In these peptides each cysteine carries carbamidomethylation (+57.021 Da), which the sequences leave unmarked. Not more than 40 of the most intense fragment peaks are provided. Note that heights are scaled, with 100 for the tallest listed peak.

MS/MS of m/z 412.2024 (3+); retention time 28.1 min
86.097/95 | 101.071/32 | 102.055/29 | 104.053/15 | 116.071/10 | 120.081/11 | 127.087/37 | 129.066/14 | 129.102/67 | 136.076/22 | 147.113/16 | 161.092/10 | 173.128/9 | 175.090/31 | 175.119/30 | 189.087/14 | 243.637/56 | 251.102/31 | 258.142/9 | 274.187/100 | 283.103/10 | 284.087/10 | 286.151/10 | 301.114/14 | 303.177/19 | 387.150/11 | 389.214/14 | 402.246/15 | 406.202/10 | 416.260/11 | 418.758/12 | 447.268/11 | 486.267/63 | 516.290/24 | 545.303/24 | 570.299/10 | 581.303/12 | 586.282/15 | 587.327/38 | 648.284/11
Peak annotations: [(175.119, "y1"), (274.187, "y2"), (389.214, "y3"), (486.267, "y4"), (243.637, "y4++"), (648.284, "b6"), (175.090, "a2"), (406.202, "p-H2O+++"), (102.055, "E immonium"), (104.053, "M immonium")]
Ranked matches:
  AMKEMGTPDVR, confident
PTMs: none
Mass error: +0.6 ppm
Matched intensity: 37%
Cleavages seen: 5 of 10
Source protein: Large ribosomal subunit protein eL31 (RPL31, P62899)
Location: 53-63
Observed mass: 1233.585 Da
Peptide ends: one end was not made by the enzyme
Order taken from the database: A1-G6

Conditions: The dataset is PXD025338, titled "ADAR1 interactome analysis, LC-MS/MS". The sample derives from Homo sapiens. The study examines how the E3 ubiquitin ligase SMURF2 regulates the RNA editing enzyme ADAR1p110 and its protein-protein interactions. Tagged ADAR1p110 or MYC-tagged proteins were immunoprecipitated from transduced HEK-293T cells and the co-purified proteins were identified by LC-MS/MS. The sample: strain: HEK-293T; material: cells. Protein cleavage by trypsin. Mass spectrometer Q Exactive, fragmentation HCD.